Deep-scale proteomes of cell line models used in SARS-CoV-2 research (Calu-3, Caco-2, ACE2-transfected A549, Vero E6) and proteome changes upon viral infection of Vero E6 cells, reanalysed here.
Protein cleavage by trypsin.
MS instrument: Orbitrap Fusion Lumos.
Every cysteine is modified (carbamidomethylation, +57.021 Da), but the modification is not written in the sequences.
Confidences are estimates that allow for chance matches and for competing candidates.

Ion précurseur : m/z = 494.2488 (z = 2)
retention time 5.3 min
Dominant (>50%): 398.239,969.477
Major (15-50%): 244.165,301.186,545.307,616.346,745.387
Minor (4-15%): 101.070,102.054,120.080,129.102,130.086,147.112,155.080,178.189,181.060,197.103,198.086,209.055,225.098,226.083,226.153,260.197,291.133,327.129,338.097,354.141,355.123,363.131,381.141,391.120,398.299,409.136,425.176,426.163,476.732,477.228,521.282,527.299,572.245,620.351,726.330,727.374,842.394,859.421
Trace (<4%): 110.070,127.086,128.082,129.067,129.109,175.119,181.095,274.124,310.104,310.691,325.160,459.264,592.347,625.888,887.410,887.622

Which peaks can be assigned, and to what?
147.11 is y1 +K | 244.17 is y2 +P | 301.19 is y3 +G | 398.24 is y4 +P | 545.31 is y5 +F | 616.35 is y6 +A | 745.39 is y7 +E | 859.42 is y8 +N | 129.10 is y1-H2O | 130.09 is y1-NH3 | 226.15 is y2-H2O | 727.37 is y7-H2O | 842.39 is y8-NH3 | 225.10 is b2-H2O | 226.08 is b2-NH3 | 354.14 is b3-H2O | 355.12 is b3-NH3 | 425.18 is b4-H2O | 426.16 is b4-NH3 | 572.25 is b5-H2O | 101.07 is a1 | 127.09 is internal PG-CO | 155.08 is internal PG | 102.05 is E immonium | 120.08 is F immonium

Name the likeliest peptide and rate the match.
1) QNEAFPGPK (prob. 99%)

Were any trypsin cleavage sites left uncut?
None present.